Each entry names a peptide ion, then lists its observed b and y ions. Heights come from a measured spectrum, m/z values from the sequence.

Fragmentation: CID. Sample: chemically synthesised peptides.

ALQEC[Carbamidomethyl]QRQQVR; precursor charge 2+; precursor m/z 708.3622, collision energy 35
274.187, 13 [y2]
313.187, 8 [b3]
343.706, 4 [y5^2]
402.246, 26 [y3]
407.736, 5 [y6^2]
442.230, 16 [b4]
487.751, 100 [y7^2]
507.743, 5 [b8^2]
530.305, 51 [y4]
552.272, 12 [y8^2]
571.772, 12 [b9^2]
602.260, 7 [b5]
616.302, 16 [y9^2]
621.306, 10 [b10^2]
672.844, 7 [y10^2]
686.406, 12 [y5]
730.319, 2 [b6]
814.464, 2 [y6]
886.420, 30 [b7]
974.495, 2 [y7]
1014.479, 21 [b8]
1103.537, 3 [y8]
1142.537, 23 [b9]
1241.606, 96 [b10]

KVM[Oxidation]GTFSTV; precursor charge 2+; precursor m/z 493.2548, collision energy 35
219.134, 31 [y2]
228.171, 4 [b2]
267.141, 1 [b5^2]
306.166, 19 [y3]
375.206, 43 [b3]
384.191, 3 [b7^2]
432.228, 3 [b4]
434.715, 86 [b8^2]
453.234, 34 [y4]
533.275, 42 [b5]
554.282, 3 [y5]
611.304, 33 [y6]
680.344, 49 [b6]
758.339, 11 [y7]
767.376, 53 [b7]
857.407, 1 [y8]
868.423, 100 [b8]

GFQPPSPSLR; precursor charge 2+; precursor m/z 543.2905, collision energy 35
175.119, 1 [y1]
205.097, 7 [b2]
280.164, 1 [y5^2]
288.203, 1 [y2]
328.690, 2 [y6^2]
333.156, 22 [b3]
375.235, 1 [y3]
377.216, 33 [y7^2]
430.208, 3 [b4]
441.246, 12 [y8^2]
472.288, 6 [y4]
514.780, 2 [y9^2]
527.261, 1 [b5]
559.320, 1 [y5]
614.293, 2 [b6]
656.373, 6 [y6]
711.346, 1 [b7]
753.425, 100 [y7]
798.378, 1 [b8]
881.484, 1 [y8]
911.462, 1 [b9]

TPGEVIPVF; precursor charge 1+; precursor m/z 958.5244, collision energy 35
265.155, 1 [y2]
362.207, 9 [y3]
385.172, 4 [b4]
475.292, 8 [y4]
484.240, 14 [b5]
574.360, 1 [y5]
597.324, 100 [b6]
694.377, 3 [b7]
703.403, 1 [y6]
760.424, 1 [y7]
793.445, 29 [b8]
857.477, 1 [y8]

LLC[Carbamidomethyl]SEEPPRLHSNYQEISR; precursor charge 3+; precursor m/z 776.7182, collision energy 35
227.175, 1 [b2]
262.151, 1 [y2]
375.235, 2 [y3]
387.206, 7 [b3]
398.203, 2 [y6^2]
455.225, 2 [y7^2]
474.238, 3 [b4]
504.278, 3 [y4]
541.769, 2 [b9^2]
567.270, 5 [y9^2]
598.311, 7 [b10^2]
603.281, 5 [b5]
623.812, 5 [y10^2]
666.840, 9 [b11^2]
701.863, 74 [y11^2]
710.356, 10 [b12^2]
732.323, 22 [b6]
750.389, 16 [y12^2]
795.400, 4 [y6]
798.916, 100 [y13^2]
829.376, 3 [b7]
863.437, 35 [y14^2]
909.442, 5 [y7]
912.939, 3 [b15^2]
926.429, 2 [b8]
927.958, 20 [y15^2]
977.460, 6 [b16^2]
996.474, 15 [y8]
1034.002, 11 [b17^2]
1051.490, 73 [y17^2]
1077.518, 1 [b18^2]
1082.530, 8 [b9]
1108.032, 7 [y18^2]
1133.533, 1 [y9]
1195.614, 1 [b10]
1246.617, 1 [y10]
1332.673, 1 [b11]
1419.705, 1 [b12]
1725.867, 1 [y14]

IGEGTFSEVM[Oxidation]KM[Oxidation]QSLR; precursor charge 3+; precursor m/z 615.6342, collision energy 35
171.113, 1 [b2]
175.119, 1 [y1]
188.121, 1 [y3^2]
252.150, 1 [y4^2]
288.203, 1 [y2]
300.155, 4 [b3]
325.668, 1 [y5^2]
357.177, 2 [b4]
375.235, 2 [y3]
389.716, 2 [y6^2]
458.225, 2 [b5]
463.233, 3 [y7^2]
503.294, 3 [y4]
512.768, 4 [y8^2]
577.289, 6 [y9^2]
598.287, 9 [b11^2]
605.293, 2 [b6]
620.805, 3 [y10^2]
650.329, 3 [y5]
671.805, 1 [b12^2]
692.325, 1 [b7]
694.339, 29 [y11^2]
735.834, 2 [b13^2]
744.863, 14 [y12^2]
773.374, 56 [y13^2]
778.424, 2 [y6]
779.350, 1 [b14^2]
821.368, 1 [b8]
835.892, 4 [b15^2]
837.895, 51 [y14^2]
866.406, 100 [y15^2]
920.436, 1 [b9]
925.459, 1 [y7]
1024.528, 1 [y8]
1067.471, 1 [b10]
1153.570, 1 [y9]
1195.566, 1 [b11]
1240.602, 1 [y10]